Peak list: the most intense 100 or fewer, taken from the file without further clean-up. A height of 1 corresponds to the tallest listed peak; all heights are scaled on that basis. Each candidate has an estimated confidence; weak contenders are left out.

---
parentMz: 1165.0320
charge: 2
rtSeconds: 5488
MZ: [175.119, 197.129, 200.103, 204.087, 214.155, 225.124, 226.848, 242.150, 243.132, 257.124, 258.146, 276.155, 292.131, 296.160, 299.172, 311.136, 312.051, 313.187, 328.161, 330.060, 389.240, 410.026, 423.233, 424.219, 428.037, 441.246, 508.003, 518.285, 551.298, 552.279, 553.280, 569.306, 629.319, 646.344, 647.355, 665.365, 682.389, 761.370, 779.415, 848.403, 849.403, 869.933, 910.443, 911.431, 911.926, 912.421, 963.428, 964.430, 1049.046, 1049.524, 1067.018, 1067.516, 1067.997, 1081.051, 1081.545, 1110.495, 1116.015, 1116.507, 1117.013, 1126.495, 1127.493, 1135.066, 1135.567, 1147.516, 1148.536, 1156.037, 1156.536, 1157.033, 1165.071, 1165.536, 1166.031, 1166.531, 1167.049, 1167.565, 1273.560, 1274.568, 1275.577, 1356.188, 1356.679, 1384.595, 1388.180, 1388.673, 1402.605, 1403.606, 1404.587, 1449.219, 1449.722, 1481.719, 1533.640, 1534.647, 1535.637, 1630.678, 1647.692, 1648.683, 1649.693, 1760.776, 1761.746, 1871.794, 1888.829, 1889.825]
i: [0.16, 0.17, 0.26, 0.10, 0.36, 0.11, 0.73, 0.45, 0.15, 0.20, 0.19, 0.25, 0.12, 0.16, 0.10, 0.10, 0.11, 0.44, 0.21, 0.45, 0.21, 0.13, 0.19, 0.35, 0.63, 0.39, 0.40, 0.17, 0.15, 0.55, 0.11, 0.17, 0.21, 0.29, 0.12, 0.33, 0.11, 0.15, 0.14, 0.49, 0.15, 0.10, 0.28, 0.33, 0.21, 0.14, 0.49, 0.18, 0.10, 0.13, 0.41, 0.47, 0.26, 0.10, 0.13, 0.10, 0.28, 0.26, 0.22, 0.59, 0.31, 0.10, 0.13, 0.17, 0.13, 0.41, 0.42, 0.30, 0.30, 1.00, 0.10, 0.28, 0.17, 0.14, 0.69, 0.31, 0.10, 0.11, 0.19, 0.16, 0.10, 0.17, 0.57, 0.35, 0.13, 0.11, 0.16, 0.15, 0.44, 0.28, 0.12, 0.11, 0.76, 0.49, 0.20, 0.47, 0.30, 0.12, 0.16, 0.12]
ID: QLAQQLNMEFYDSDQEIEK
Estimated probability: 0.99
Modifications: none; Elemental formula: C100H153N25O37S; Mass error: -3.7 ppm; Matched intensity: 58%; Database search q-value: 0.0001; Source protein: Shikimate kinase 1 (aroK, P0A6D9); Protein positions: 23-41; Organism: Escherichia coli; Order not fixed by the main ion series: Q1-L2, E18-K19
Assignments: y2 = 276.155, y3 = 389.240, y4 = 518.285, y5 = 646.344, y6 = 761.370, y7 = 848.403, y8 = 963.428, y9 = 1126.495, y10 = 1273.560, y11 = 1402.605, y12 = 1533.640, y13 = 1647.692, y14 = 1760.776, y15 = 1888.829, b2 = 242.150, b3 = 313.187, b4 = 441.246, b5 = 569.306, b6 = 682.389, y2-H2O = 258.146, y5-NH3 = 629.319, y11-H2O = 1384.595, y15-NH3 = 1871.794, b2-NH3 = 225.124, b3-NH3 = 296.160, b4-H2O = 423.233, b4-NH3 = 424.219, b5-H2O = 551.298, b5-NH3 = 552.279, b6-NH3 = 665.365, b8-NH3 = 910.443, a2 = 214.155, precursor-H2O 2+ = 1156.037, internal AQ = 200.103, internal EI = 243.132, internal QQ = 257.124, internal AQQ = 328.161, b5-NH3 13C = 553.280, y7 13C = 849.403, y8 13C = 964.430, y9 13C = 1127.493, precursor-H2O 2+ 13C = 1156.536, precursor-H2O 2+ 13C2 = 1157.033, y10 13C = 1274.568, y10 13C2 = 1275.577, y11 13C = 1403.606, y12 13C = 1534.647, y13 13C = 1648.683, y13 13C2 = 1649.693, y15 13C = 1889.825

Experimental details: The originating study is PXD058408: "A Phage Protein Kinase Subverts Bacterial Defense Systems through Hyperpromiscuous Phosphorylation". Origin (species): Escherichia coli. The sample: material: cells. Protease: trypsin. Precursors were fragmented using HCD.